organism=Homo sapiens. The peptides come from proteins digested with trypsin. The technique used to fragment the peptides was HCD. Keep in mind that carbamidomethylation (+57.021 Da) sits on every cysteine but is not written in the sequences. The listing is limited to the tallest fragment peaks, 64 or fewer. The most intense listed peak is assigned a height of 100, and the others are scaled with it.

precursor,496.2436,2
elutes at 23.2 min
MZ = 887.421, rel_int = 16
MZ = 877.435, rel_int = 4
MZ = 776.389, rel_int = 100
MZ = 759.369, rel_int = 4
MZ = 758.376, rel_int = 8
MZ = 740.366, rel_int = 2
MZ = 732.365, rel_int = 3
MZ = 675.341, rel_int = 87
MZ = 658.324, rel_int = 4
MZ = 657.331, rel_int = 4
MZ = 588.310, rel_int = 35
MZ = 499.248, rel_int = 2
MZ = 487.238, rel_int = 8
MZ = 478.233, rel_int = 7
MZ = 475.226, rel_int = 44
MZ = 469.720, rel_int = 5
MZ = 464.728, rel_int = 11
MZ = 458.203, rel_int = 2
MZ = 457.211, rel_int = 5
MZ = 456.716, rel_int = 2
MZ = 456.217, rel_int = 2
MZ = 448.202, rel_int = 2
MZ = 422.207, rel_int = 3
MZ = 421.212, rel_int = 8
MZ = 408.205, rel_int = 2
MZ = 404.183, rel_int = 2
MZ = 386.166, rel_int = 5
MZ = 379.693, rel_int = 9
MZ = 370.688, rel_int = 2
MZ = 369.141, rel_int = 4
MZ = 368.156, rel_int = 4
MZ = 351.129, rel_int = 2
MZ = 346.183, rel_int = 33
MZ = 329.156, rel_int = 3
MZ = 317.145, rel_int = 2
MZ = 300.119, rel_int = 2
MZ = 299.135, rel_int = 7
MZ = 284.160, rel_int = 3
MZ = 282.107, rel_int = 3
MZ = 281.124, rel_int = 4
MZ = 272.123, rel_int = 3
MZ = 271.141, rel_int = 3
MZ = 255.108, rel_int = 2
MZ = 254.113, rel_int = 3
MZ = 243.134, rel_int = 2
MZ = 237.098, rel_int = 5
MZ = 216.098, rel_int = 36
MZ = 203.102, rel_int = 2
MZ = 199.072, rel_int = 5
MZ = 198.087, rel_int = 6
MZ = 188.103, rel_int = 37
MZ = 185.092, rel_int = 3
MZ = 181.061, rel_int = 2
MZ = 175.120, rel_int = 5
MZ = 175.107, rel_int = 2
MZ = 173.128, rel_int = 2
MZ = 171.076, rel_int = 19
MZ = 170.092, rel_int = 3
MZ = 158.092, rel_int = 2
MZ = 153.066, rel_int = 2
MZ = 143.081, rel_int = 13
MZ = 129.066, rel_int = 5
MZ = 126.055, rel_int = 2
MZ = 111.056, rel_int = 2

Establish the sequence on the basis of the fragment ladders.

The precursor at m/z 496.2436 with charge 2+ has a neutral mass of 990.473 Da.

y fragments, read from the C-terminus, starting with one water and one proton (19.018):
y1 175.120: +156.102 = R
y3 346.183: +171.063 = a gap that could be G + N
y4 475.226: +129.043 = E
y5 588.310: +113.084 = L/I
y6 675.341: +87.031 = S
y7 776.389: +101.048 = T
y8 877.435: +101.046 = T
Last y ion to whole peptide (MH+): 114.04 = N

Here is the b series, read from the N-terminus and starting from a proton (1.007):
b2 216.098: +215.091 = a gap that could be N + T, or Q + S
b3 317.145: +101.047 = T

Sequence with mass gaps: NTTSLE<171.063>R. L = Leu or Ile.

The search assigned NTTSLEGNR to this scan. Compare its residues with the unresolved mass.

171.063: GN, 171.064 by calculation
Calculated mass 990.473 Da; observed 990.473 Da.

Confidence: high
Ion assignments: {"y1": 175.120, "y3": 346.183, "y4": 475.226, "y5": 588.310, "y6": 675.341, "y7": 776.389, "y8": 877.435, "b2": 216.098, "b3": 317.145, "y1-NH3": 158.092, "y3-NH3": 329.156, "y4-H2O": 457.211, "y4-NH3": 458.203, "y6-H2O": 657.331, "y7-H2O": 758.376, "y7-NH3": 759.369, "y7-H2O^2": 379.693, "b2-H2O": 198.087, "b2-NH3": 199.072, "b3-H2O": 299.135, "b3-NH3": 300.119, "b4-H2O": 386.166, "b5-H2O": 499.248, "a2": 188.103, "prec-H2O^2": 487.238, "internal TT-CO": 175.107, "internal TT-H2O": 185.092, "internal TT": 203.102, "internal LE": 243.134}